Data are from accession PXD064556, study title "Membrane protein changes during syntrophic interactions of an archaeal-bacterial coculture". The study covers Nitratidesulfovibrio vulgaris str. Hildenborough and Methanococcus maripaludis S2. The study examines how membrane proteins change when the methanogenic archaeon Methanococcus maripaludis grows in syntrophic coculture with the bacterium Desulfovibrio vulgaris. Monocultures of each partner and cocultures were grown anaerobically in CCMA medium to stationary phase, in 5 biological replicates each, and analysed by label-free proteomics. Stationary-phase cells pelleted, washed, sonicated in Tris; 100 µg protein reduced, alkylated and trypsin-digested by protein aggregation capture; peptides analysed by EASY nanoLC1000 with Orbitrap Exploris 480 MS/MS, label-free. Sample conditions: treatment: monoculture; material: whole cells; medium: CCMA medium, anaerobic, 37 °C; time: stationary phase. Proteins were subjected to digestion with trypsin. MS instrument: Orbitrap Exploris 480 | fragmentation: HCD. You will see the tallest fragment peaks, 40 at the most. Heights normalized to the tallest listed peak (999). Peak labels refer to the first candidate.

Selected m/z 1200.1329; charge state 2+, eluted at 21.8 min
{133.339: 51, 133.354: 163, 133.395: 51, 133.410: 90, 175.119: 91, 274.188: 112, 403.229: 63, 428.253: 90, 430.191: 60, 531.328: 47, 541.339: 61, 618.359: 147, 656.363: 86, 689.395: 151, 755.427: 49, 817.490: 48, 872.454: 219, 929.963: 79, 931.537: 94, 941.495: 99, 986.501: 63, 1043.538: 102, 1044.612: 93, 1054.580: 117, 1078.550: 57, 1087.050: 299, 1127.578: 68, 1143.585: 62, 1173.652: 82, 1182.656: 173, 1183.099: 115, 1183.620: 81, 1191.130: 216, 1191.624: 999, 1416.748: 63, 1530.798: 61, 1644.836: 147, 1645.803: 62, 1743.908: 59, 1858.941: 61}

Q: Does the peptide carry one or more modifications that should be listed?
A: No modification to report.

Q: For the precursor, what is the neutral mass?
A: 2398.251 Da [(m/z − 1.00728) × 2].

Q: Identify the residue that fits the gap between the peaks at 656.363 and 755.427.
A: Taking the difference yields 99.064, in agreement with valine (V), residue mass 99.068.

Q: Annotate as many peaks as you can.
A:
| m/z | ion |
|---|---|
| 175.119 | y1 |
| 274.188 | y2 |
| 403.229 | y3 |
| 428.253 | b4 |
| 430.191 | int. SNID |
| 531.328 | y4 |
| 541.339 | b5 |
| 618.359 | y5 |
| 656.363 | b6 |
| 689.395 | y6 |
| 755.427 | b7 |
| 817.490 | y7 |
| 872.454 | y15(2+) |
| 929.963 | y16(2+) |
| 931.537 | y8 |
| 986.501 | y17(2+) |
| 1043.538 | y18(2+) |
| 1044.612 | y9 |
| 1078.550 | y19-17(2+) |
| 1087.050 | y19(2+) |
| 1143.585 | y20(2+) |
| 1173.652 | y10 |
| 1191.130 | prec-18(2+) |
| 1191.624 | prec-17(2+) |
| 1416.748 | y12 |
| 1530.798 | y13 |
| 1644.836 | y14 |
| 1743.908 | y15 |
| 1858.941 | y16 |

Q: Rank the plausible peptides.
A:
- ILSNIDVNNNEELNKASKEVR	0.99

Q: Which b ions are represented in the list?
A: b4, b5, b6 and b7.

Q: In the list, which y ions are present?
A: y1, y2, y3, y4, y5, y6, y7, y8, y9, y10, y12, y13, y14, y15, y16, y17, y18, y19 and y20.

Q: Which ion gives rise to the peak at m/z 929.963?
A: The peak at m/z 929.963 belongs to y16(2+), i.e. the last 16 residues (DVNNNEELNKASKEVR), charge 2+.

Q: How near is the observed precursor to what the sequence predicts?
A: Expected m/z 1200.1299; deviation +2.5 ppm.